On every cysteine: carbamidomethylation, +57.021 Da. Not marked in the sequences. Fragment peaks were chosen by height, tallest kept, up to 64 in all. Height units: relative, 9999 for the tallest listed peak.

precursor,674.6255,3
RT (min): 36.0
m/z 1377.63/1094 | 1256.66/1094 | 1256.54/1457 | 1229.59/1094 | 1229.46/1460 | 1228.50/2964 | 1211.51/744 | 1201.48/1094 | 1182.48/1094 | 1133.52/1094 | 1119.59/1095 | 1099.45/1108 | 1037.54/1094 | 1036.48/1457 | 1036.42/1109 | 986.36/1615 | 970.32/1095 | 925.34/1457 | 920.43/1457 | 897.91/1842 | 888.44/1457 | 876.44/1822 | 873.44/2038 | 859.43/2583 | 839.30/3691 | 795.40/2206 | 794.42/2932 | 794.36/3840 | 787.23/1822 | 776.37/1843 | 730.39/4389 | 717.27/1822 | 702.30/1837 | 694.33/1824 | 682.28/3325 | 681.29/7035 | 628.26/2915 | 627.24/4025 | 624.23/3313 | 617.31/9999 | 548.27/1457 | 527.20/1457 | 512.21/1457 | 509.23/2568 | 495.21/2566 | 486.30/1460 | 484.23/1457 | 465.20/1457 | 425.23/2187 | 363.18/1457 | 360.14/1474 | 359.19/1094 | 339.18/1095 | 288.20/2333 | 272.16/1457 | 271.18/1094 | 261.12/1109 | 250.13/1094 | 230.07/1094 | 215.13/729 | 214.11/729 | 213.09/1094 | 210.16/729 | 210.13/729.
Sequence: [Acetyl]-MNHPPRNDDGGDVDPMGR (0.70)
Fragment annotation: 363.18 is y3; 1133.52 is y11; 624.23 is y12++; 702.30 is y13++; 925.34 is y17++; 288.20 is b2; 425.23 is b3; 213.09 is b3++; 1119.59 is b9; 215.13 is y2-NH3; 986.36 is b8-H2O; 617.31 is b11++ or y17+++

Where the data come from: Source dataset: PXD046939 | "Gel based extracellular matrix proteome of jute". Origin (species): Corchorus olitorius. Recorded for this sample: strain: O-4; material: seedling. The peptides come from proteins digested with trypsin. Mass spectrometer used: TripleTOF 6600. Fragment masses are of low resolution, good to about 0.5 m/z.